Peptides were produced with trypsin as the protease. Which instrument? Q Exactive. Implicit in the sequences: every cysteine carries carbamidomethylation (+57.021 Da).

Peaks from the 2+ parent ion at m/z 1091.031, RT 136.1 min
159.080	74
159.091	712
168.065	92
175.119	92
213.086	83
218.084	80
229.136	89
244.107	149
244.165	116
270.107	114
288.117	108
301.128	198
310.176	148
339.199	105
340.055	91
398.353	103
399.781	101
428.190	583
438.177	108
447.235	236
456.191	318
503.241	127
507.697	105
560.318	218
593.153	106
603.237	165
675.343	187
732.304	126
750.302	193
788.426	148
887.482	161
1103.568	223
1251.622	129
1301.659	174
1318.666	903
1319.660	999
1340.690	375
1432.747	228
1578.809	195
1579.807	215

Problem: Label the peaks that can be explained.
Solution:
y2 +YK: 310.176
y3 +H: 447.235
y4 +L: 560.318
y5 +D: 675.343
y6 +L: 788.426
y7 +V: 887.482
y9 +TD: 1103.568
y11 +SQ: 1318.666
y13 +FI: 1578.809
b3 +ETG: 288.117
b5 +WE: 603.237
b6 +F: 750.302
b2-18: 213.086
b3-18: 270.107
b4-18: 456.191
b6-18: 732.304
internal-GW: 244.107
internal-HY: 301.128
immonium W: 159.091
y11+i: 1319.660
y13+i: 1579.807

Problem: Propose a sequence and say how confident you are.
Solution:
- ETGWEFISQTDVLDLHYK (very strong, 99%)

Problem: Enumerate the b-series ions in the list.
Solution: b3, b5 and b6.

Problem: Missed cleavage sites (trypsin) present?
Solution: Zero.

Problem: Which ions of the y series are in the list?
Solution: y2, y3, y4, y5, y6, y7, y9, y11 and y13.

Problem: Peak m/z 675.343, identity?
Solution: m/z 675.343 is labelled y5, which refers to the last 5 residues (DLHYK), charge 1+.